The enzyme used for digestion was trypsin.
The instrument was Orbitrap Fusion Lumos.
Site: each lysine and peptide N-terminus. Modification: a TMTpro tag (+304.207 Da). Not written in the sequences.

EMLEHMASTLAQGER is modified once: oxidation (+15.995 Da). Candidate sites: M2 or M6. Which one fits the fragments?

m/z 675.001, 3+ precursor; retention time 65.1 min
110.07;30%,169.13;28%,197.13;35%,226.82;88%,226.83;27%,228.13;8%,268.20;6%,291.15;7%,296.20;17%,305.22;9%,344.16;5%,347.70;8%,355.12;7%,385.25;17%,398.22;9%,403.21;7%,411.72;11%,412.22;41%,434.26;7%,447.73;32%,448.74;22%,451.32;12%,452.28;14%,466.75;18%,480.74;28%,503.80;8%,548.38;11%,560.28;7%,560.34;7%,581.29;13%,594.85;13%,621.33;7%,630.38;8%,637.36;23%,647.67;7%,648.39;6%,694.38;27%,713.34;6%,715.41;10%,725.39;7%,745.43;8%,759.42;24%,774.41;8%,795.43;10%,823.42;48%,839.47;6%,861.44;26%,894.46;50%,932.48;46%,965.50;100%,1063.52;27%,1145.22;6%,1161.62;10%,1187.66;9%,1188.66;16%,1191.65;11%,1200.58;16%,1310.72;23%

EM[Oxidation]LEHMASTLAQGER, modified at M2. Compatible with b5++ at 480.74, b4+ at 823.42 and y10+ at 1063.52: M2. Not compatible: M6.

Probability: 0.99
Peak assignments: imm H = 110.07 | whole tag = 305.22 | y3-NH3+ = 344.16 | b1+ = 434.26 | y9++ = 466.75 | b5++ = 480.74 | y5+ = 560.28 | b2+ = 581.29 | b3+ = 694.38 | y13-NH3++ = 713.34 | b4-CH4SO+ = 759.42 | y7+ = 774.41 | b4+ = 823.42 | y8+ = 861.44 | y9+ = 932.48 | y10+ = 1063.52 | y11+ = 1200.58